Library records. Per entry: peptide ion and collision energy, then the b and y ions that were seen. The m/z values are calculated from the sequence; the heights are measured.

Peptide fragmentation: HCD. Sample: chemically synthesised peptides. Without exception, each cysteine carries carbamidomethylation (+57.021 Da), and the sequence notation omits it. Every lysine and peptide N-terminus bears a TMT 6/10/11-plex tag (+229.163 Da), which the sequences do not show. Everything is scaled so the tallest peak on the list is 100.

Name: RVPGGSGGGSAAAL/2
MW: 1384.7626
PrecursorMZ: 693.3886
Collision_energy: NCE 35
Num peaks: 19
132.102 9 y1
203.139 13 y2
274.176 1 y3
386.271 8 b1
449.259 2 b8++
477.770 7 b9++
485.340 5 b2
521.286 53 b10++
556.804 96 b11++
592.323 100 b12++
627.841 34 b13++
840.489 1 b7
897.510 1 b8
901.437 2 y12
954.532 2 b9
1041.564 4 b10
1112.601 5 b11
1183.638 5 b12
1254.675 2 b13

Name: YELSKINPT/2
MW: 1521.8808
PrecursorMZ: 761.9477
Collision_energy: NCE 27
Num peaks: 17
217.118 6 y2
331.161 3 y3
393.234 4 b1
522.276 8 b2
540.329 11 b5++
596.871 24 b6++
635.360 5 b3
653.892 100 b7++
702.419 9 b8++
722.392 3 b4
801.503 2 y5
888.535 7 y6
1001.619 6 y7
1079.650 3 b5
1130.662 8 y8
1192.734 5 b6
1306.777 8 b7

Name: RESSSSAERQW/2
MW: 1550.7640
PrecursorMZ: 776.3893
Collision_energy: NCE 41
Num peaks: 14
205.097 18 y1
386.271 43 b1
432.225 23 b6++
467.743 23 b7++
489.257 51 y3
532.265 43 b8++
610.315 92 b9++
674.344 50 b10++
689.337 28 y5
934.479 37 b7
950.433 24 y8
1037.465 38 y9
1063.522 100 b8
1166.507 59 y10

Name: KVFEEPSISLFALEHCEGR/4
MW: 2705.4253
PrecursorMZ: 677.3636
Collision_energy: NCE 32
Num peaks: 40
175.119 4 y1
232.140 22 y2
294.218 5 b1++
329.640 34 y5++
343.752 5 b2++
361.183 8 y3
394.161 8 y6++
417.286 7 b3++
450.703 20 y7++
481.807 11 b4++
486.222 18 y8++
521.214 31 y4
546.329 51 b5++
559.756 20 y9++
587.428 2 b1
594.855 8 b6++
616.298 5 y10++
638.371 70 b7++
658.273 69 y5
659.814 6 y11++
694.913 41 b8++
729.414 88 b15+++
738.429 100 b9++
782.757 2 b16+++
787.315 47 y6
794.971 53 b10++
808.398 4 y14++
825.771 5 b17+++
844.779 2 b18+++
868.505 21 b11++
900.399 30 y7
904.024 19 b12++
960.566 2 b13++
962.608 1 b4
971.436 28 y8
1025.087 3 b14++
1091.650 4 b5
1118.505 15 y9
1231.589 2 y10
1318.621 3 y11

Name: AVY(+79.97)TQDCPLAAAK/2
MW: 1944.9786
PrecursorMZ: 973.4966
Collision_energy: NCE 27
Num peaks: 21
301.207 68 b1
376.276 85 y1
400.276 45 b2
447.313 57 y2
518.350 57 y3
589.387 37 y4
643.305 20 b3
744.353 18 b4
799.524 43 y6
872.412 14 b5
959.555 86 y7
987.439 100 b6
1074.582 16 y8
1147.469 28 b7
1303.688 11 y10
1357.606 11 b9
1428.643 16 b10
1499.680 11 b11
1546.717 11 y11
1570.717 12 b12
1645.786 12 y12

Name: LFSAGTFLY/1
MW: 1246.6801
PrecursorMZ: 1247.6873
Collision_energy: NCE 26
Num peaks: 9
343.254 11 b1
490.323 20 b2
577.355 23 b3
648.392 28 b4
705.413 19 b5
806.461 42 b6
905.440 5 y8
953.529 69 b7
1066.613 100 b8

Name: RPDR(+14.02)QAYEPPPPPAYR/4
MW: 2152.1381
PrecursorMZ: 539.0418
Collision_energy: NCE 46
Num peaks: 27
175.119 17 y1
193.639 2 b1++
253.640 1 y4++
256.827 2 b4+++
299.514 5 b5+++
299.679 12 b3++
302.166 3 y5++
323.193 6 b6+++
338.182 3 y2
350.692 2 y6++
377.547 10 b7+++
384.738 4 b4++
386.271 4 b1
409.219 3 y3
420.561 24 b8+++
448.767 2 b5++
452.912 100 b9+++
484.285 8 b6++
485.263 3 b10+++
506.272 35 y4
565.817 8 b7++
598.351 6 b3
603.325 40 y5
630.338 22 b8++
678.865 11 b9++
700.378 20 y6
797.430 5 y7

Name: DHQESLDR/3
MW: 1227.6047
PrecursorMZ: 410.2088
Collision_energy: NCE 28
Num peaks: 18
175.119 99 y1
241.632 33 b2++
245.635 2 y4++
290.146 24 y2
305.661 43 b3++
345.197 69 b1
370.182 17 b4++
403.230 23 y3
413.698 11 b5++
442.715 4 y7++
470.240 4 b6++
482.256 100 b2
490.262 81 y4
527.754 5 b7++
610.315 6 b3
619.305 57 y5
739.357 2 b4
747.363 15 y6

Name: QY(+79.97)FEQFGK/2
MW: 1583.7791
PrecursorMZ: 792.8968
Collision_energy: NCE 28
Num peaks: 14
358.229 80 b1
376.276 46 y1
433.297 100 y2
580.366 72 y3
601.258 34 b2
708.424 64 y4
748.327 27 b3
837.467 28 y5
877.369 52 b4
984.535 26 y6
1005.428 40 b5
1152.496 34 b6
1209.518 22 b7
1227.565 40 y7

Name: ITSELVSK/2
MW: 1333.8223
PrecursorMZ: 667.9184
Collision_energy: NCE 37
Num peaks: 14
343.254 100 b1
376.276 41 y1
444.302 29 b2
463.308 84 y2
531.334 21 b3
562.376 50 y3
660.377 70 b4
675.460 37 y4
773.461 74 b5
804.503 17 y5
872.529 51 b6
891.535 35 y6
959.561 14 b7
992.583 76 y7

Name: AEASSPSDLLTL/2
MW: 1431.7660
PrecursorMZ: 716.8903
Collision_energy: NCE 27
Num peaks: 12
132.102 4 y1
233.150 63 y2
301.207 4 b1
346.234 9 y3
501.287 6 b3
588.319 13 b4
675.351 83 b5
758.429 4 y7
859.436 7 b7
974.463 100 b8
1087.547 73 b9
1200.631 47 b10